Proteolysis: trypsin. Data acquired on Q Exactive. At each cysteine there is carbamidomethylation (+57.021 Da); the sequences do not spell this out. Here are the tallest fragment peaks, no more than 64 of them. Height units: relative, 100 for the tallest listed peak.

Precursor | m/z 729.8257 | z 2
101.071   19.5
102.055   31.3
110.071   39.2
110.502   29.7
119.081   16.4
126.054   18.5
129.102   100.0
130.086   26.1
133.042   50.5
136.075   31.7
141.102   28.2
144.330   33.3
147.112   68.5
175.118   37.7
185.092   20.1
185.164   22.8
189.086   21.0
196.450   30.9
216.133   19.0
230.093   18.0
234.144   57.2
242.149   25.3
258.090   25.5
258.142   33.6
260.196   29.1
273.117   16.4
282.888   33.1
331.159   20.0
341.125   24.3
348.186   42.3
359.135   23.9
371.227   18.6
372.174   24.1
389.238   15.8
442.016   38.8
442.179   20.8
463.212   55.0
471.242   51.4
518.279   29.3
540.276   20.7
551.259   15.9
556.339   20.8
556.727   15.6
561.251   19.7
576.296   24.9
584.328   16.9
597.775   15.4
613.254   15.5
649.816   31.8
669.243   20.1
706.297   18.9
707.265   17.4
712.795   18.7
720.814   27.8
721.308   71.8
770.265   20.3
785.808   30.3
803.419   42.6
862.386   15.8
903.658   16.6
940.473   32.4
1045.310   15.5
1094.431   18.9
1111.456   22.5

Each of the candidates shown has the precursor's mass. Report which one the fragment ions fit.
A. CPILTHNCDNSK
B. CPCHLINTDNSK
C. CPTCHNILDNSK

Option C, CPTCHNILDNSK.

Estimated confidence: 99%
Fragment matches: 147.112: y1+ | 234.144: y2+ | 348.186: y3+ | 463.212: y4+ | 576.296: y5+ | 803.419: y7+ | 940.473: y8+ | 258.090: b2+ | 359.135: b3+ | 770.265: b6+ | 442.179: b7++ | 1111.456: b9+ | 613.254: b10++ | 129.102: y1-H2O+ | 130.086: y1-NH3+ | 216.133: y2-H2O+ | 331.159: y3-NH3+ | 341.125: b3-H2O+ | 1094.431: b9-NH3+ | 133.042: a1+ | 230.093: a2+ | 720.814: p-H2O++ | 721.308: p-NH3++ | 110.071: Imm-H